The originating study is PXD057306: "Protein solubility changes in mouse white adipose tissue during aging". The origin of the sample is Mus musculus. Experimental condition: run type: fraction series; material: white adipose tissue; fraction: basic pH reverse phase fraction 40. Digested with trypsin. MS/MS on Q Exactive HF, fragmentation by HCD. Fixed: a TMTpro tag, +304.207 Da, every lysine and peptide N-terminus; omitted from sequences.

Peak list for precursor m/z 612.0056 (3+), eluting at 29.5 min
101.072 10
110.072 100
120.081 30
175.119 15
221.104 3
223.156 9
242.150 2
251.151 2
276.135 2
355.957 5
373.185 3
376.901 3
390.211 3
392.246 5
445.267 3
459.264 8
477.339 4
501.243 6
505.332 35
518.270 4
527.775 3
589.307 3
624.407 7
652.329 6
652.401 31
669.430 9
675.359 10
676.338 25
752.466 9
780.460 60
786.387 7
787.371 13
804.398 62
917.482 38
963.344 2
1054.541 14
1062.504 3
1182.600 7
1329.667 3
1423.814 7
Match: SIFQHIQSAQSQR, probability 99%
Mods: only the fixed ones; Precursor error: +7.2 ppm; Share of listed intensity explained: 91%; Protein: Thyroid hormone receptor-associated protein 3 (Thrap3, Q569Z6); Precursor neutral mass: 1832.995 Da; Residues whose order the peaks leave open: S11-Q12
Marked peaks: Imm-Q (101.072) | Imm-H (110.072) | Imm-F (120.081) | y1+ (175.119) | int(HI-CO) (223.156) | int(IQ) (242.150) | int(HI) (251.151) | int(FQ) (276.135) | y3-NH3+ (373.185) | y3+ (390.211) | b1+ (392.246) | b5++ (459.264) | a2+ (477.339) | y4-NH3+ (501.243) | b2+ (505.332) | y4+ (518.270) | y9++ (527.775) | y5+ (589.307) | a3+ (624.407) | b3+ (652.401) | y6+ (676.338) | a4+ (752.466) | b4+ (780.460) | y7-H2O+ (786.387) | y7-NH3+ (787.371) | y7+ (804.398) | y8+ (917.482) | y9+ (1054.541) | y10+ (1182.600) | y11+ (1329.667)